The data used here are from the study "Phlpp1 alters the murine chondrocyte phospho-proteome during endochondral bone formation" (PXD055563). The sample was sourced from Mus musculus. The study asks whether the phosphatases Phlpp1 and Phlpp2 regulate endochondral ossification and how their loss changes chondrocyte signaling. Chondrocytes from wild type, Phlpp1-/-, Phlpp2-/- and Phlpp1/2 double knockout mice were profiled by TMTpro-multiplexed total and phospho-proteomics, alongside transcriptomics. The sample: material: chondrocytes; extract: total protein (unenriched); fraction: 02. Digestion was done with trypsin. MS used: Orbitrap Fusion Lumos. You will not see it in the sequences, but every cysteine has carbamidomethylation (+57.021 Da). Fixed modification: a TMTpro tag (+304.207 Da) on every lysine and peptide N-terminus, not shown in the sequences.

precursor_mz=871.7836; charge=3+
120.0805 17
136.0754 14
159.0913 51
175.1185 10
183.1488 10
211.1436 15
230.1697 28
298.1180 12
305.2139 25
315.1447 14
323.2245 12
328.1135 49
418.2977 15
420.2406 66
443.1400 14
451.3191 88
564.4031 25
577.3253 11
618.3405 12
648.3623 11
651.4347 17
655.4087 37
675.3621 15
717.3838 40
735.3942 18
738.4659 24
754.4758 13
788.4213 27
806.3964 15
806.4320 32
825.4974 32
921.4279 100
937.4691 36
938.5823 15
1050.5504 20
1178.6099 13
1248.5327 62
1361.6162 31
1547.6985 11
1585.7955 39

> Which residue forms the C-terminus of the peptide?
It is lysine (K).

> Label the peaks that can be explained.
451.3191 y1 +K, 564.4031 y2 +L, 651.4347 y3 +S, 738.4659 y4 +S, 825.4974 y5 +S, 938.5823 y6 +L, 420.2406 b1 +D, 618.3405 b3 +PT, 675.3621 b4 +G, 806.3964 b5 +M, 921.4279 b6 +D, 1248.5327 b9 +PDD, 1361.6162 b10 +I, 1547.6985 b11 +W, 315.1447 int WQ, 328.1135 int DPD, 443.1400 int DPDD, 159.0913 W immonium, 305.2139 intact tag

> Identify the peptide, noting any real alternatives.
1. DPTGMDPDDIWQLSSSLK: 99%

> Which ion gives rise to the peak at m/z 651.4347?
The annotation at m/z 651.4347 is y3, which stands for the last 3 residues (SLK), charge 1+.

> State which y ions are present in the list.
y1, y2, y3, y4, y5 and y6.